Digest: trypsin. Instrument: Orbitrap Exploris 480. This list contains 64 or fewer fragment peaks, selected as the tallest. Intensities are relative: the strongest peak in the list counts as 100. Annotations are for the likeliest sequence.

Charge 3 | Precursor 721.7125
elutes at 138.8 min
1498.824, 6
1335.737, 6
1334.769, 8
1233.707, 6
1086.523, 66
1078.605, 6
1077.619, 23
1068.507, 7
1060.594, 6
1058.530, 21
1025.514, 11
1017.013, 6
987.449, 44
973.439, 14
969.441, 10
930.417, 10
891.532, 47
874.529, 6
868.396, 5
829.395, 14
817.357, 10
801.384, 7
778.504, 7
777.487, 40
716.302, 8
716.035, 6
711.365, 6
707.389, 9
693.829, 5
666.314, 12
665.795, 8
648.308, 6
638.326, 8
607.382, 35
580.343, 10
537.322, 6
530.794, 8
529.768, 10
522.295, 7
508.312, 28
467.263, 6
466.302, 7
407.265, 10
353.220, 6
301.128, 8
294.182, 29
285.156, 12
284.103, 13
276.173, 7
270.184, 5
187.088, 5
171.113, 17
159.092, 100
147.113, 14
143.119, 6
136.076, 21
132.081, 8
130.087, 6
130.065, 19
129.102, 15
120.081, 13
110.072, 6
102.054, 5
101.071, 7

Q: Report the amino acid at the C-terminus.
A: Lysine, K.

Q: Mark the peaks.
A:
imm W 159.092
b10 1086.523
y8 891.532
b9 987.449
y7 777.487
y5 607.382
y2 294.182
y4 508.312
y9 1077.619
a10 1058.530
imm Y 136.076
b2 171.113
y1-H2O 129.102
b7 829.395
y1 147.113
imm F 120.081
int NGL 285.156
b6 666.314
y18++ 1025.514
b9-H2O 969.441
y3 407.265
b8 930.417
a6 638.326
int HY 301.128
y12 1334.769
y9-NH3++ 530.794
b10-H2O 1068.507
imm Q 101.071
y2-H2O 276.173
y1-NH3 130.087
a2 143.119
y11 1233.707
y18-NH3++ 1017.013
imm H 110.072
y9-NH3 1060.594
prec-NH3+++ 716.035
b6-H2O 648.308
imm E 102.054
b12++ 693.829
int GLV 270.184

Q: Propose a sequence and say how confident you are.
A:
* IGEQTHYTGVWNGLVTIFK | 0.99

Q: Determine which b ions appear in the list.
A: b2, b6, b7, b8, b9, b10 and b12.

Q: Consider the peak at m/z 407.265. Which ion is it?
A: The signal at m/z 407.265 is annotated y3: the last 3 residues (IFK), charge 1+.

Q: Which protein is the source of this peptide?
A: Mitochondrial oxaloacetate transport protein (OAC1, P32332), residues 165 to 183.

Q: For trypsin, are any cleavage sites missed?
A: No, none.